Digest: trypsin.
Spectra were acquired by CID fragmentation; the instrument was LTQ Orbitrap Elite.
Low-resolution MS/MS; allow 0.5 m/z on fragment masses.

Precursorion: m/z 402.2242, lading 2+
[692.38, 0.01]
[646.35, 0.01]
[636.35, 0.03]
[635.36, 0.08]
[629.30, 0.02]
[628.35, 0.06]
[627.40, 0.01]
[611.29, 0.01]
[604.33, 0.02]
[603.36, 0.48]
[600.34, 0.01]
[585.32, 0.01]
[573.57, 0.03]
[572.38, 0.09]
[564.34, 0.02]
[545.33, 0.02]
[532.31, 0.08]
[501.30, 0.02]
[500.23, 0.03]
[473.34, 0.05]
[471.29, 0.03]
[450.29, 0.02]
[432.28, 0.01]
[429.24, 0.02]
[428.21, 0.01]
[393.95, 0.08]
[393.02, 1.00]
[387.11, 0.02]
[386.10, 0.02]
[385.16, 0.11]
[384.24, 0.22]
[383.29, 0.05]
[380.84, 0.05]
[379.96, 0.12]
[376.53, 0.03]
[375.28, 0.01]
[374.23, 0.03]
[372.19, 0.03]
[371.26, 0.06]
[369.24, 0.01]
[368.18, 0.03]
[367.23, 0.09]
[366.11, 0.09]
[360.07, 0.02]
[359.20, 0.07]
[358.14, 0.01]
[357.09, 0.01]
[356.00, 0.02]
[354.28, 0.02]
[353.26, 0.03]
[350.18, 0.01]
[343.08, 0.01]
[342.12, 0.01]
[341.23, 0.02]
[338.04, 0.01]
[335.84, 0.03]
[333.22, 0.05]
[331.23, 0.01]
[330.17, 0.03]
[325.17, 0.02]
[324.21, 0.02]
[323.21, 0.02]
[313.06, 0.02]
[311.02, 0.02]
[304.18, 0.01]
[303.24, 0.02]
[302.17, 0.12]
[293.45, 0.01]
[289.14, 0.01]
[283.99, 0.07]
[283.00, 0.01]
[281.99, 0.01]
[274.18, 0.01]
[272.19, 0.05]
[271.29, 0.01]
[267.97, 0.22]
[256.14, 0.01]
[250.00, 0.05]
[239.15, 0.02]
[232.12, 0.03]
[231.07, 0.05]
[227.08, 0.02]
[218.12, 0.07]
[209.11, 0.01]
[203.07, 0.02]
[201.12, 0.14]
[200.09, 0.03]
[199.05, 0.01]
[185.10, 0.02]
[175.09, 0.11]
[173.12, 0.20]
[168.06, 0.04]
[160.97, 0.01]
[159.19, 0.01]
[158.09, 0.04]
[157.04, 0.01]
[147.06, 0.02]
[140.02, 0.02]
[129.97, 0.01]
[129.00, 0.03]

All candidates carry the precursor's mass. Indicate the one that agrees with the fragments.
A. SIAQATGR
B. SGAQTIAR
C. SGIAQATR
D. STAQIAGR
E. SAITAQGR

Answer: A, SIAQATGR.

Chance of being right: 0.99
Peak identities: y1 = 175.09 | y2 = 232.12 | y3 = 333.22 | y5 = 532.31 | y6 = 603.36 | y6^2+ = 302.17 | b2 = 201.12 | b3 = 272.19 | b5 = 471.29 | b6 = 572.38 | y1-NH3 = 158.09 | b4-NH3 = 383.29 | a2 = 173.12 | precursor-H2O^2+ = 393.02 | b6 isotope = 573.57 | y6 isotope = 604.33